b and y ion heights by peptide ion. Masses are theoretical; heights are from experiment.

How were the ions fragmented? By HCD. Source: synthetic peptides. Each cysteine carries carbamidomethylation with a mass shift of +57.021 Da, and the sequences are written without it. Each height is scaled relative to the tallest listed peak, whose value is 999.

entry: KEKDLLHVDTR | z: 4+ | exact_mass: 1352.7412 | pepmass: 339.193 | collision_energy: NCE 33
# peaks
* 175.119 (150) (y1)
* 245.635 (20) (y4^2+)
* 258.145 (40) (b2)
* 276.167 (999) (y2)
* 285.168 (50) (y7^3+)
* 314.164 (350) (y5^2+)
* 370.706 (110) (y6^2+)
* 391.194 (300) (y3)
* 427.248 (20) (y7^2+)
* 484.762 (40) (y8^2+)
* 490.262 (190) (y4)
* 627.321 (80) (y5)
* 740.405 (20) (y6)
//

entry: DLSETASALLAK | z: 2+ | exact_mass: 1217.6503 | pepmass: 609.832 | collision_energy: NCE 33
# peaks
* 147.113 (250) (y1)
* 218.150 (330) (y2)
* 229.118 (999) (b2)
* 316.150 (270) (b3)
* 331.234 (330) (y3)
* 387.740 (30) (y8^2+)
* 444.318 (190) (y4)
* 445.193 (30) (b4)
* 515.355 (140) (y5)
* 546.241 (30) (b5)
* 602.387 (440) (y6)
* 617.278 (10) (b6)
* 673.424 (480) (y7)
* 774.472 (799) (y8)
* 903.515 (290) (y9)
* 990.547 (779) (y10)
//

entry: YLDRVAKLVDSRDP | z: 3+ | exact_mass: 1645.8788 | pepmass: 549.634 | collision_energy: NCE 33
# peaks
* 116.071 (110) (y1)
* 231.098 (50) (y2)
* 277.155 (90) (b2)
* 324.179 (20) (b5^2+)
* 344.667 (30) (y6^2+)
* 359.698 (20) (b6^2+)
* 401.209 (50) (y7^2+)
* 423.745 (100) (b7^2+)
* 465.256 (60) (y8^2+)
* 474.231 (649) (y4)
* 480.287 (649) (b8^2+)
* 529.821 (130) (b9^2+)
* 548.283 (60) (b4)
* 550.309 (430) (y10^2+)
* 587.335 (70) (b10^2+)
* 589.258 (999) (y5)
* 647.351 (90) (b5)
* 685.873 (230) (y12^2+)
* 688.326 (879) (y6)
* 718.388 (340) (b6)
* 742.415 (200) (y13^2+)
* 766.415 (40) (b13^2+)
* 801.410 (320) (y7)
* 846.483 (509) (b7)
* 929.505 (30) (y8)
* 959.567 (50) (b8)
//

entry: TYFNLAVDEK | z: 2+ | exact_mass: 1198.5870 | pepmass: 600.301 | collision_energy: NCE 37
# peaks
* 147.113 (300) (y1)
* 265.118 (929) (b2)
* 276.155 (879) (y2)
* 391.182 (999) (y3)
* 412.187 (90) (b3)
* 490.251 (729) (y4)
* 526.230 (60) (b4)
* 561.288 (869) (y5)
* 639.314 (30) (b5)
* 674.372 (470) (y6)
* 788.415 (509) (y7)
* 935.483 (729) (y8)
* 1098.547 (20) (y9)
//

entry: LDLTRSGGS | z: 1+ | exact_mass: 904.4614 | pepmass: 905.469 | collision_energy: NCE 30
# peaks
* 229.118 (30) (b2)
* 342.202 (40) (b3)
* 443.250 (40) (b4)
* 463.226 (30) (y5)
* 564.274 (20) (y6)
* 599.351 (120) (b5)
* 677.358 (999) (y7)
* 686.383 (30) (b6)
* 792.385 (30) (y8)
* 800.426 (40) (b8)
//

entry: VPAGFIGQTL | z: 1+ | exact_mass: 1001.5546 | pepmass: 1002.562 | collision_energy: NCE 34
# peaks
* 132.102 (40) (y1)
* 197.128 (190) (b2)
* 233.150 (90) (y2)
* 268.166 (100) (b3)
* 325.187 (380) (b4)
* 472.255 (999) (b5)
* 531.314 (80) (y5)
* 585.340 (380) (b6)
* 642.361 (120) (b7)
* 678.382 (20) (y6)
* 735.404 (20) (y7)
* 770.420 (140) (b8)
* 871.467 (30) (b9)
* 903.493 (140) (y9)
//

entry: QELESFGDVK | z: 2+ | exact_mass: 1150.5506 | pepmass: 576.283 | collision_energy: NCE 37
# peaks
* 147.113 (529) (y1)
* 246.181 (999) (y2)
* 258.108 (210) (b2)
* 361.208 (90) (y3)
* 371.193 (50) (b3)
* 391.190 (70) (y7^2+)
* 418.230 (290) (y4)
* 565.298 (260) (y5)
* 652.330 (649) (y6)
* 781.373 (360) (y7)
* 791.357 (10) (b7)
* 894.457 (260) (y8)
* 1005.452 (10) (b9)
* 1023.499 (50) (y9)
//